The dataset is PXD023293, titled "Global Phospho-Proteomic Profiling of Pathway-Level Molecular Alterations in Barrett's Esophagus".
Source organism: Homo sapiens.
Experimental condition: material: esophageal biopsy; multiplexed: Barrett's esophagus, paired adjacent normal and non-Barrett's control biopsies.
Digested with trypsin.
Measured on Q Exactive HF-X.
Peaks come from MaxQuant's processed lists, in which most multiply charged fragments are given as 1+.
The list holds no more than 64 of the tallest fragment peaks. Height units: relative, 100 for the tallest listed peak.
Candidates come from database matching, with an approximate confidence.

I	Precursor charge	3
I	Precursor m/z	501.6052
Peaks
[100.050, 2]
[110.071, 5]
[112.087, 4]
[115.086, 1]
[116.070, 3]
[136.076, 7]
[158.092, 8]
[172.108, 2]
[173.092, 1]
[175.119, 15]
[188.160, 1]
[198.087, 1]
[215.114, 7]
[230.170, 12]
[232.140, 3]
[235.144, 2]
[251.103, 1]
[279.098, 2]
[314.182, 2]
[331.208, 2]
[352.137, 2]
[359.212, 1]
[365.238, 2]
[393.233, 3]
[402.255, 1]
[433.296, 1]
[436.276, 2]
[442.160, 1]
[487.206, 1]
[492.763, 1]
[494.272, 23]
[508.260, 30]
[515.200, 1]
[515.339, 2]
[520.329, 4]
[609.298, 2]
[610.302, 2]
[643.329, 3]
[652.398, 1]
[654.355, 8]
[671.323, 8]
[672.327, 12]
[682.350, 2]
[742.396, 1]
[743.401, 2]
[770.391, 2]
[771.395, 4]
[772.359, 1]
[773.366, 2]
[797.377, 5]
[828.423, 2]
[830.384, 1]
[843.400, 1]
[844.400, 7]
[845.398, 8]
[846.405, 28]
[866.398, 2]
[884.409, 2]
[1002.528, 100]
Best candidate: [TMT6plex]-EWHDSVSGK[TMT6plex] - 0.90
Formula: C61[13C]8H105N15[15N]2O20; Mass error: +0.5 ppm; Explained intensity: 11%; Bond coverage: 6 of 8; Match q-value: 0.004; Protein: Aldehyde dehydrogenase 1A1 (ALDH1A1, P00352); Neutral mass: 1501.794 Da; Peptide ends: one end was not made by the enzyme; Residues whose order the peaks leave open: W2-H3, G8-K9
Labelled peaks: 110.071 [imm(H)], 230.170 [whole tag], 359.212 [b1], 433.296 [y2], 520.329 [y3], 654.355 [a3], 682.350 [b3], 797.377 [b4], 866.398 [b5-H2O], 884.409 [b5]